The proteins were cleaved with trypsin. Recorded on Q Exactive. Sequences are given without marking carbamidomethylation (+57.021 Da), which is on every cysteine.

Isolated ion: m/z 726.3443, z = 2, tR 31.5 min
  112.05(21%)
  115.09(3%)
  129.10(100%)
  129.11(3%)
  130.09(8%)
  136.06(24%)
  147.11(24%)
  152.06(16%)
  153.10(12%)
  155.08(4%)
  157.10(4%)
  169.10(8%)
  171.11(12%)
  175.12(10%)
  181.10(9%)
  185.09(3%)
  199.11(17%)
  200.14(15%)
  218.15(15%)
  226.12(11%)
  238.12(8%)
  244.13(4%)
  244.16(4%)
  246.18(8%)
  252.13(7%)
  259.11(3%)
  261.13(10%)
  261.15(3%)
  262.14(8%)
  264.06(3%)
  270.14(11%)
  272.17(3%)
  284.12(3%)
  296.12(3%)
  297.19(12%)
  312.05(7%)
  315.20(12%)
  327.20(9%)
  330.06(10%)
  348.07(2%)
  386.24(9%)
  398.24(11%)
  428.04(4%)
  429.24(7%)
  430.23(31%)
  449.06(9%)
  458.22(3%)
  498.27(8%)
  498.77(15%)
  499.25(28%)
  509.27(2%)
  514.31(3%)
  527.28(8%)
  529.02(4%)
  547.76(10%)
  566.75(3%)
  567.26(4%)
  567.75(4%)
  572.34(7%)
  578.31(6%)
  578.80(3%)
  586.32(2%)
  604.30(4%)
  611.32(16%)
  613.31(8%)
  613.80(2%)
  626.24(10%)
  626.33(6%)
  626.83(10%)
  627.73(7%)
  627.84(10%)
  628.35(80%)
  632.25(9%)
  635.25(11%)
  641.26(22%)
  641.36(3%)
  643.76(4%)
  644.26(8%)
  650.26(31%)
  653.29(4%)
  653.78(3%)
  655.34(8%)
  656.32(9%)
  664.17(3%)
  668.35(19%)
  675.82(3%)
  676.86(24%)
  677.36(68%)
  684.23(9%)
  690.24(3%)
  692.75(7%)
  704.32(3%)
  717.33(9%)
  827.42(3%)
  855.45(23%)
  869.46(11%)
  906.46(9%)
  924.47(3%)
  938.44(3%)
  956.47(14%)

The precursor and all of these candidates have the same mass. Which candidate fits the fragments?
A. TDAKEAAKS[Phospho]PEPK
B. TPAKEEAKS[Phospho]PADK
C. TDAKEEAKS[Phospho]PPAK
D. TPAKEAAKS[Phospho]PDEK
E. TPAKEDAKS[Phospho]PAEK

Selected: B, TPAKEEAKS[Phospho]PADK. The b and y ion matches total 4 for A, 11 for B, 5 for C, 7 for D and 7 for E.

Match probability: 0.99
Peak assignments: y1-H2O at 129.10; y1-NH3 at 130.09; y1 at 147.11; a2 at 171.11; b2-H2O at 181.10; b2 at 199.11; y2-H2O at 244.13; b3-H2O at 252.13; y2 at 262.14; b3 at 270.14; internal PAD at 284.12; internal PAK at 297.19; b4 at 398.24; y4 at 430.23; internal AKEE at 458.22; y5-H3PO4 at 499.25; b5-H2O at 509.27; b5 at 527.28; y11-H3PO4++ at 578.31; b12-H3PO4++ at 604.30; y12-H3PO4++ at 626.83; b12++ at 653.29; b6 at 656.32; y12++ at 675.82; prec-H3PO4++ at 677.36; prec-H2O++ at 717.33; y8-H3PO4 at 827.42; b8 at 855.45; y9-H3PO4 at 956.47